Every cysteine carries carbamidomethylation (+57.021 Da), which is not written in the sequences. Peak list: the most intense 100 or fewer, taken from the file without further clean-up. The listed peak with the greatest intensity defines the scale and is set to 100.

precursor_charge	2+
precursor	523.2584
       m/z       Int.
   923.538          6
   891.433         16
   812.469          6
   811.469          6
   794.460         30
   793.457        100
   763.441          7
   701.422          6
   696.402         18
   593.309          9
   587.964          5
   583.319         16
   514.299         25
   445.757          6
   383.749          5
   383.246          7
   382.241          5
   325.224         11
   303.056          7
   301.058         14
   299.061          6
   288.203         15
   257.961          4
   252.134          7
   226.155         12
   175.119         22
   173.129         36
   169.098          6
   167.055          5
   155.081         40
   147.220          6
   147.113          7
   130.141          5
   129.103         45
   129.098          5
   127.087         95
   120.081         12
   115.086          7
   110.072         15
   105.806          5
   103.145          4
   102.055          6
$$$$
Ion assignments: none
Proposed peptide: unassigned
Precursor neutral mass: 1044.502 Da

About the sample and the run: Organism: Homo sapiens. Sample conditions: material: cultured cells (cell line). Instrument = Q Exactive HF.